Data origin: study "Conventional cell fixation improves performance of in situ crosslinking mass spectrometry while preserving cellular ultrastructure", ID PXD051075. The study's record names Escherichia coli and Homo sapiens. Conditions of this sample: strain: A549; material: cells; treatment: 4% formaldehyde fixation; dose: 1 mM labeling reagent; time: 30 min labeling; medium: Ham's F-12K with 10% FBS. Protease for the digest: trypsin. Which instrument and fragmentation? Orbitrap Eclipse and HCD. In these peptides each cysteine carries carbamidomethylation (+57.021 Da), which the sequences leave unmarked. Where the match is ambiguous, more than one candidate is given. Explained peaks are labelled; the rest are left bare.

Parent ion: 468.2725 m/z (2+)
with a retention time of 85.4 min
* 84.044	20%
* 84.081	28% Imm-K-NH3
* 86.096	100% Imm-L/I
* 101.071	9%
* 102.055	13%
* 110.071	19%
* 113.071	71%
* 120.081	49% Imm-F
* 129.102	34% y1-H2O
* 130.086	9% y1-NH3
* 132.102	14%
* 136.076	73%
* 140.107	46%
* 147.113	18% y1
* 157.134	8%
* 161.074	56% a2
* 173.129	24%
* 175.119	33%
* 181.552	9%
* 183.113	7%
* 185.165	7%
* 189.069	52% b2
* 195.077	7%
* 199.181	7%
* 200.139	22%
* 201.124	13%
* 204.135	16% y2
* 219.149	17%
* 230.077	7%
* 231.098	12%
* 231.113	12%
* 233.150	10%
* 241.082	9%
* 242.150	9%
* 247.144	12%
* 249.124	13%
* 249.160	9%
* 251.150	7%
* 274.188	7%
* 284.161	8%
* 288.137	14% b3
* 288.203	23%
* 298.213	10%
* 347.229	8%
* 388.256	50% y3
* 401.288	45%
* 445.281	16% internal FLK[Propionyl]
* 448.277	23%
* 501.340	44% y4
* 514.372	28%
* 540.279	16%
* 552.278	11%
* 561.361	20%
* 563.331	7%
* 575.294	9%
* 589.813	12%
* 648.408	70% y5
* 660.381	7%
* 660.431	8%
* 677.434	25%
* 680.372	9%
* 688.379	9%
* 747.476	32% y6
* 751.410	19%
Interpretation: GMVFLK[Propionyl]GK [0.90]
Protein: Nucleolar RNA helicase 2 (DDX21, Q9NR30); Organism: Homo sapiens; Measured neutral mass: 934.530 Da